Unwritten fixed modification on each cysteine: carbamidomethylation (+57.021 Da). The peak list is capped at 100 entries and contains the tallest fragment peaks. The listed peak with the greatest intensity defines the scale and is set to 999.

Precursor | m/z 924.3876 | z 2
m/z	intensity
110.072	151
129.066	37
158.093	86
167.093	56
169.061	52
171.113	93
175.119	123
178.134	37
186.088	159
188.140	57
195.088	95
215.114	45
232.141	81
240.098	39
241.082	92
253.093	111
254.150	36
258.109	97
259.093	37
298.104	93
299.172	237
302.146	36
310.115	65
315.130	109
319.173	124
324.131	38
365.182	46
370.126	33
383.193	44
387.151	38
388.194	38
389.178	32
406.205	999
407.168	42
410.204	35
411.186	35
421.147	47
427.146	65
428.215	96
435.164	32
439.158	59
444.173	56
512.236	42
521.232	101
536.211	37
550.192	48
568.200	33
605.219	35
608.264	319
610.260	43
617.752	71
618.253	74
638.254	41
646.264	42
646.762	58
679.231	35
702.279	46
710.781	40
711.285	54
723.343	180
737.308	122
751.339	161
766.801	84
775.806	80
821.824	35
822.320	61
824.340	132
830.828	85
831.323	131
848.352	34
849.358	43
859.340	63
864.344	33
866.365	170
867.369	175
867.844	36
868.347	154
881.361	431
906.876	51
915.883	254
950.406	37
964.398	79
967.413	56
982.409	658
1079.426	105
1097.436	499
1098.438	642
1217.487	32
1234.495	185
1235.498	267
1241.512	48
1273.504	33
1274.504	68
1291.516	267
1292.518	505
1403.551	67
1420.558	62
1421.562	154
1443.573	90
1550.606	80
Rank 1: LGQEEGHDTGSESDSSGR
Probability correct: 99%
Mods: none | Formula: C70H110N24O35 | Share of listed intensity explained: 75% | Bonds covered: 17 of 17 | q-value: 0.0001 | Protein's organism: Mus musculus
Marked peaks: y4 406.205; y10 982.409; y11 M+1 1098.438; y11 1097.436; y9 881.361; y6 608.264; y12 M+1 1235.498; y13 1291.516; b3 299.172; y12 1234.495; a7 723.343; b8 M+1 867.369; b8 866.365; b7 751.339; internal-GQ 186.088; imm. H 110.072; y8 824.340; y16-NH3++ M+1 831.323; y3 319.173; y1 175.119; y7 737.308; internal-HD 253.093; internal-GQE 315.130; y11-H2O 1079.426; y5 521.232; internal-QE 258.109; b4 428.215; internal-GH 195.088; b2 171.113; internal-EE-H2O 241.082; y1-NH3 158.093; y16-NH3++ 830.828; y2 232.141; y10-H2O 964.398; y12++ M+1 618.253; y12++ 617.752; internal-GHD 310.115; y14 1420.558; internal-EGHD 439.158; y13++ M+1 646.762; internal-GH-CO 167.093; b9 967.413; internal-GQEE 444.173; y14++ M+1 711.285; y2-NH3 215.114; y13++ 646.264; y14++ 710.781; internal-QE-H2O 240.098; internal-EGH 324.131; internal-QEE 387.151; y4-H2O 388.194; internal-EE 259.093; y3-NH3 302.146; y17++ 867.844; b4-H2O 410.204; b4-NH3 411.186; b8-H2O 848.352; y13-H2O 1273.504; y4-NH3 389.178

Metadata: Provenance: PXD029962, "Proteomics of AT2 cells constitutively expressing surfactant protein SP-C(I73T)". The sample under study is from Mus musculus. The sample: strain: C57BL/6J; material: isolated lung alveolar type 2 cells; genotype: wild type (WT/CreERT). The protease here was trypsin. These are HCD spectra acquired on Q Exactive HF.